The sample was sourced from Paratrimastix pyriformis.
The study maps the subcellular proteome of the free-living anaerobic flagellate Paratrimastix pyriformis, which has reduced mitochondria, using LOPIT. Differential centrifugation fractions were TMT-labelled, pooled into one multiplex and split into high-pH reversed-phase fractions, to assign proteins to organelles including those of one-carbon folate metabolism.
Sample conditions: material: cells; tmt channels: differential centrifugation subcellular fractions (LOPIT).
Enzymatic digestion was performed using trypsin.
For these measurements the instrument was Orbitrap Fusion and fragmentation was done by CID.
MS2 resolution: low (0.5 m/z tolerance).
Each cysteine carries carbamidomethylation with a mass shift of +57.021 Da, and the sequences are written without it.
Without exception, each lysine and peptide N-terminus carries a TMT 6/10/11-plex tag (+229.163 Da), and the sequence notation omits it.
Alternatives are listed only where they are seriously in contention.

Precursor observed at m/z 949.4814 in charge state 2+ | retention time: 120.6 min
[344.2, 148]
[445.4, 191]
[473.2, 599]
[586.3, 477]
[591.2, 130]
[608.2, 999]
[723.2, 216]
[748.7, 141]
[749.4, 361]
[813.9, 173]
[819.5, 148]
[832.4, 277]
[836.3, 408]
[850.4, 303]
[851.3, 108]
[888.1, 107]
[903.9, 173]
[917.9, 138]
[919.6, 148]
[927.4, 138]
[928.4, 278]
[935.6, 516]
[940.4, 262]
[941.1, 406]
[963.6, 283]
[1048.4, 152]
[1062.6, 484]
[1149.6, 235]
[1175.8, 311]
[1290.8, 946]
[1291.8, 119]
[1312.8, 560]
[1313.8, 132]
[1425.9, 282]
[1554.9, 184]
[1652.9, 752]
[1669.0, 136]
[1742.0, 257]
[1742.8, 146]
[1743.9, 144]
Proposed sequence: NEIYTIVLDCSDAR
Probability correct: 99%
Modified residues: only the fixed ones; Formula: C78[13C]4H133N20[15N]O28S; Explained intensity: 80%; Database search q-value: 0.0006; From protein: ADP-ribosylation/crystallin J1 (PAPYR_6986, A0ABQ8UE06); Neutral mass: 1896.948 Da; Order taken from the database: C10-D12, A13-R14
Ions assigned: 608.2 [y5] | 723.2 [y6] | 836.3 [y7] | 935.6 [y8] | 1048.4 [y9] | 1149.6 [y10] | 1312.8 [y11] | 1425.9 [y12] | 1554.9 [y13] | 344.2 [b1] | 473.2 [b2] | 586.3 [b3] | 749.4 [b4] | 850.4 [b5] | 963.6 [b6] | 1062.6 [b7] | 1175.8 [b8] | 1290.8 [b9] | 1652.9 [b12] | 591.2 [y5-NH3] | 819.5 [y7-NH3] | 832.4 [b5-H2O] | 445.4 [a2] | 940.4 [prec-H2O 2+] | 851.3 [b5 13C] | 1291.8 [b9 13C] | 1313.8 [y11 13C]